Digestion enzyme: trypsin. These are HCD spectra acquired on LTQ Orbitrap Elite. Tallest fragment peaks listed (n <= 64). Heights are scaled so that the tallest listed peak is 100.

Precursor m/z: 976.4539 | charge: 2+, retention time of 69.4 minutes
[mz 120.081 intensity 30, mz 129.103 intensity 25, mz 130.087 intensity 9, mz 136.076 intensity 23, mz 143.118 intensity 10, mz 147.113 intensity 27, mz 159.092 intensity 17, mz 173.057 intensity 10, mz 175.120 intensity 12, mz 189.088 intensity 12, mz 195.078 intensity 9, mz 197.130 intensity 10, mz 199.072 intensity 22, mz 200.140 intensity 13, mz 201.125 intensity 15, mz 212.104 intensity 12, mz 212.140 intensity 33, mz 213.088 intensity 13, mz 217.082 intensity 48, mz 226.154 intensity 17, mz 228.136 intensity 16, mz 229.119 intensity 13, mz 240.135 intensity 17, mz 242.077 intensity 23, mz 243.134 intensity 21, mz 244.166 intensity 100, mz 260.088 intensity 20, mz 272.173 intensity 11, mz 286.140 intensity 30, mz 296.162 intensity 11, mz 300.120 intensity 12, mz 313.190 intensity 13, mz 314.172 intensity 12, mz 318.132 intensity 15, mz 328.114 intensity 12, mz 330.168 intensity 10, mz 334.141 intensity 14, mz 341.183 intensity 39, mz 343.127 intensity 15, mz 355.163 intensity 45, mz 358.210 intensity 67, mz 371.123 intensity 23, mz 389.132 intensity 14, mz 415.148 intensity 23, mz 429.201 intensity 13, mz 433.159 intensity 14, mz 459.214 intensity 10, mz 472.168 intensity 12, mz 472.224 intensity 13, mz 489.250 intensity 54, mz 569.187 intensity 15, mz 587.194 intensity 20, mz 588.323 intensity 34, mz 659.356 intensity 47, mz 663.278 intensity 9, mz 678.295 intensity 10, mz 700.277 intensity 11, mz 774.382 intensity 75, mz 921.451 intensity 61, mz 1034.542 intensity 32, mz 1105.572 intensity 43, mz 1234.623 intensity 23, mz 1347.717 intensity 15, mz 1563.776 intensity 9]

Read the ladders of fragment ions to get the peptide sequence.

Neutral mass 1950.893 Da (precursor m/z 976.4539, 2+).

y ions, from the C-terminus, starting at water plus a proton (19.018):
y1 147.113: +128.095 = K
y2 244.166: +97.053 = P
y3 358.210: +114.044 = N
y4 489.250: +131.040 = M
y5 588.323: +99.073 = V
y6 659.356: +71.033 = A
y7 774.382: +115.026 = perhaps D
y8 921.451: +147.069 = F
y9 1034.542: +113.091 = L/I
y10 1105.572: +71.030 = A
y11 1234.623: +129.051 = E
y? 1563.776: +329.153 = an unresolved gap
From the end of the y ladder to the whole peptide (MH+): 388.12 = an unresolved gap

The b ions, taken from the N-terminus, build up from a proton (1.007):
b2 173.057: +172.050 = maybe D + G; order not shown
b3 260.088: +87.031 = S
b4 389.132: +129.044 = E

Together the steps give {172.050}SE{329.153}EALF{115.026}AVMNPK, with each open stretch written as its mass. Mass does not tell L from I, so L stands for either.

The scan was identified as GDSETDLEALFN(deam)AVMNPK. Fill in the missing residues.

The gap of 172.050 is GD, calculated 172.048.
The gap of 329.153 is TDL, calculated 329.159.
The gap of 115.026 is N(deam), calculated 115.027.
Peptide mass: 1950.888 Da (calculated).

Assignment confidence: 0.99
Assignments:
120.081: imm F
129.103: y1-H2O
130.087: y1-NH3
147.113: y1
173.057: b2
189.088: internal SE-CO
199.072: internal SE-H2O
201.125: internal DL-CO
212.104: internal NP
217.082: internal SE
226.154: y2-H2O
229.119: internal DL
242.077: b3-H2O
243.134: internal LE
244.166: y2
260.088: b3
286.140: internal N(deam)AV
296.162: internal LEA-H2O
300.120: internal SET-H2O
314.172: internal LEA
318.132: internal SET
330.168: internal TDL
334.141: internal FN(deam)A
341.183: y3-NH3
358.210: y3
371.123: b4-H2O
389.132: b4
429.201: internal DLEA
433.159: internal DSET
472.168: b5-H2O
472.224: y4-NH3
489.250: y4
587.194: b6-H2O
588.323: y5
659.356: y6
700.277: b7-H2O
774.382: y7
921.451: y8
1034.542: y9
1105.572: y10
1234.623: y11
1563.776: y14